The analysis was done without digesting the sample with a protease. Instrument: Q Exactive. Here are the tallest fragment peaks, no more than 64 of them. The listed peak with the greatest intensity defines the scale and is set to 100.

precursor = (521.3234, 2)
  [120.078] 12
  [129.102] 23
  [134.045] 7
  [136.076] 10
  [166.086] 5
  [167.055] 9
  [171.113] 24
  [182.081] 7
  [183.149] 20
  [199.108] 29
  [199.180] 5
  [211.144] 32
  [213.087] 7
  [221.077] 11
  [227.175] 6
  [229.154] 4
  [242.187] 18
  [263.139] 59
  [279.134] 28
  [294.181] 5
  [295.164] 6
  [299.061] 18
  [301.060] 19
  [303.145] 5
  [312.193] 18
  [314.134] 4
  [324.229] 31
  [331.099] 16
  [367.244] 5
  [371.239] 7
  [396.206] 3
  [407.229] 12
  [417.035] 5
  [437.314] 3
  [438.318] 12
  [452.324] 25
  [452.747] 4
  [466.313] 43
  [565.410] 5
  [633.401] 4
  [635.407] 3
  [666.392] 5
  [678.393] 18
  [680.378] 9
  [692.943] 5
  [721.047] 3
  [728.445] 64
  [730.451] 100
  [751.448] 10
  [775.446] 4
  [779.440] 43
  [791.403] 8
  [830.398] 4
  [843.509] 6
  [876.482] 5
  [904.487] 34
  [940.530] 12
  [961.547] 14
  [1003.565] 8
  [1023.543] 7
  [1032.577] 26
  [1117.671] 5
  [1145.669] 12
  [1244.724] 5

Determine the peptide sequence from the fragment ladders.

The neutral mass of the precursor (m/z 521.3234, 2+) is 1040.632 Da.

y series read C-terminus first; origin at water plus a proton (19.018):
y1 182.081: +163.063 = Y
y2 279.134: +97.053 = P
y3 407.229: +128.095 = K
y5 633.401: +226.172 = possibly L/I + L/I
y6 730.451: +97.050 = P
Taking the last y ion from MH+ leaves 311.19 = residues not identified by this step

b ions in order from the N-terminus, measured from a proton (1.007):
b2 199.108: +198.101 = possibly P + T (order not shown)
b3 312.193: +113.085 = L/I

These singly charged ions give only part of the sequence: <gap 198.101>LP<gap 226.172>KPY. Any L could be I.

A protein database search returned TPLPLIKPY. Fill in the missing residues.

198.101 Da is TP, whose residues add up to 198.100.
226.172 Da is LI, whose residues add up to 226.168.
Its calculated mass is 1040.627 Da, and the precursor gives 1040.632.

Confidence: 99%
Peak annotations: y1 at 182.08, y2 at 279.13, y3 at 407.23, y5 at 633.40, y6 at 730.45, b2 at 199.11, b3 at 312.19, b3-H2O at 294.18, a2 at 171.11, int. LPL at 324.23, int. LPLI at 437.31, int. PLIK at 452.32, imm(Y) at 136.08
Probably mixed in: TPDPRIVPF, 2+, precursor 521.29. Ions: y1 at 166.09, y2 at 263.14, b3 at 314.13, b6 at 680.38, y6 at 728.45, b7 at 779.44, y8 at 940.53